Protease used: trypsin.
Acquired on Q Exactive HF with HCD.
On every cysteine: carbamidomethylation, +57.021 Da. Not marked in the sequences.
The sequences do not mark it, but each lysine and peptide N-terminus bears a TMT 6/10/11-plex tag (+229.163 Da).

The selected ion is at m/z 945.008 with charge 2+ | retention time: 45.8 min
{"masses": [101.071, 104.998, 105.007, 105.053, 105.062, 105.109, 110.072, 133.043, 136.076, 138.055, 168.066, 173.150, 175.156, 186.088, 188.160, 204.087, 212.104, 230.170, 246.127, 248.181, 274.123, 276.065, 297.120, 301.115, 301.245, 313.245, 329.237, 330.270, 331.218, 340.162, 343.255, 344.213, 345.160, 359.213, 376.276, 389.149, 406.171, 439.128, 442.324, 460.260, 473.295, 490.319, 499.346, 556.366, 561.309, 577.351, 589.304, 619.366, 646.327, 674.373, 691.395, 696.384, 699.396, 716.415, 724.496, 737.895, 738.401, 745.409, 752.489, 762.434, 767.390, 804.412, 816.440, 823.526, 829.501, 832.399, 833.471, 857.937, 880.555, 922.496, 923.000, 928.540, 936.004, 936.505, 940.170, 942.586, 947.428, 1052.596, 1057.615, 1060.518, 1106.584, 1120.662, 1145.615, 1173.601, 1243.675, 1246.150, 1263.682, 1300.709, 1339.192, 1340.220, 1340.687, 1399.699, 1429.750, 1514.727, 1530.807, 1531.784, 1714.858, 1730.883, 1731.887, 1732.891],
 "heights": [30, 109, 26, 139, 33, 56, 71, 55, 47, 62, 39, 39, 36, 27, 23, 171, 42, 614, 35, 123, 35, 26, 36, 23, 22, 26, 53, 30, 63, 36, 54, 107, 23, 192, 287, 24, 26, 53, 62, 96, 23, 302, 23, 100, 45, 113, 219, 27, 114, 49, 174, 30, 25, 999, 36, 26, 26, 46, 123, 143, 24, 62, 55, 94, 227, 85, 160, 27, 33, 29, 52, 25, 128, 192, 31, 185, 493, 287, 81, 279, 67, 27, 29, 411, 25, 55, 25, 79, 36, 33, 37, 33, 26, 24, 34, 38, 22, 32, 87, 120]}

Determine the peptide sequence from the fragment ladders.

In neutral form, the 2+ precursor at m/z 945.008 has a mass of 1888.001 Da.

y ions, from the C-terminus, starting at water plus a proton (19.018):
y1 376.276: +357.258 = K(+229.16)
y2 490.319: +114.043 = N
y3 619.366: +129.047 = E
y4 716.415: +97.049 = P
y5 829.501: +113.086 = L/I
y6 942.586: +113.085 = L/I
y7 1057.615: +115.029 = D
y8 1243.675: +186.060 = W
y9 1300.709: +57.034 = G
y10 1429.750: +129.041 = E
y11 1530.807: +101.057 = T
Difference between MH+ and the last y ion: 358.20 = E with the terminal +229.16

The b ladder begins at 1.007 (a proton) and is read from the N-terminus:
b1 359.213: +358.206 = E with the terminal +229.16
b2 460.260: +101.047 = T
b3 589.304: +129.044 = E
b4 646.327: +57.023 = G
b5 832.399: +186.072 = W
b6 947.428: +115.029 = D
b7 1060.518: +113.090 = L/I
b8 1173.601: +113.083 = L/I
b10 1399.699: +226.098 = possibly E + P
Last b ion to MH+ minus water: 471.30 = possibly K(+229.16) + N

Spectrum assigned to ETEGWDILPENK (calc. 1887.998 Da). Telling L from I takes more than these masses.

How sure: confident
Assigned peaks: tag ion 230.17; a1 331.22; b1 359.21; y1 376.28; b2 460.26; y2-NH3 473.30; y2 490.32; a3 561.31; b3 589.30; y3 619.37; b4 646.33; y4-NH3 699.40; y4 716.42; a5 804.41; y5 829.50; b5 832.40; precursor-H2O(2+) 936.00; precursor-NH3(2+) 936.51; y6 942.59; b6 947.43; y7 1057.62; b7 1060.52; b8 1173.60; y8 1243.68; y9 1300.71; b10 1399.70; y10 1429.75; y11 1530.81